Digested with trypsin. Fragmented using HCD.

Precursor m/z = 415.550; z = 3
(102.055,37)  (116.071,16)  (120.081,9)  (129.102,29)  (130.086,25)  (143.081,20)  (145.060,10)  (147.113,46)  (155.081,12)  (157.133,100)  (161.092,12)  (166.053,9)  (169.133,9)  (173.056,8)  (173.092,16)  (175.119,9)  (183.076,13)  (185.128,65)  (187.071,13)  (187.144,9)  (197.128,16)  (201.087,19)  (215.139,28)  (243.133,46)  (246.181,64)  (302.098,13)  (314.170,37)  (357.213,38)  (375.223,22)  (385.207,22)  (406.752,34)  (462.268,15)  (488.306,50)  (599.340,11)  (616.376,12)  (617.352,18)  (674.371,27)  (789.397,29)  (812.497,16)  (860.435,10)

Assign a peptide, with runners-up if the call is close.
* ALEAAN[Deamidated]GELEVK (99%)

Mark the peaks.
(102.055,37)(imm E)  (116.071,16)(?)  (120.081,9)(?)  (129.102,29)(y(1)-H2O)  (130.086,25)(y(1)-NH3)  (143.081,20)(int(AA))  (145.060,10)(int(N[Deamidated]G-CO))  (147.113,46)(y(1))  (155.081,12)(?)  (157.133,100)(a(2))  (161.092,12)(?)  (166.053,9)(?)  (169.133,9)(?)  (173.056,8)(int(N[Deamidated]G))  (173.092,16)(int(EA-CO))  (175.119,9)(?)  (183.076,13)(int(EA-H2O))  (185.128,65)(b(2))  (187.071,13)(int(AN[Deamidated]))  (187.144,9)(?)  (197.128,16)(?)  (201.087,19)(int(EA))  (215.139,28)(int(LE-CO))  (243.133,46)(int(LE))  (246.181,64)(y(2))  (302.098,13)(int(N[Deamidated]GE))  (314.170,37)(b(3))  (357.213,38)(y(3)-H2O)  (375.223,22)(y(3))  (385.207,22)(b(4))  (406.752,34)(?)  (462.268,15)(?)  (488.306,50)(y(4))  (599.340,11)(y(5)-H2O)  (616.376,12)(?)  (617.352,18)(y(5))  (674.371,27)(y(6))  (789.397,29)(y(7))  (812.497,16)(?)  (860.435,10)(y(8))

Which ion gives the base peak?
The peak at m/z 157.133 comes from a(2), that is, the first 2 residues (AL), charge 1+, minus CO.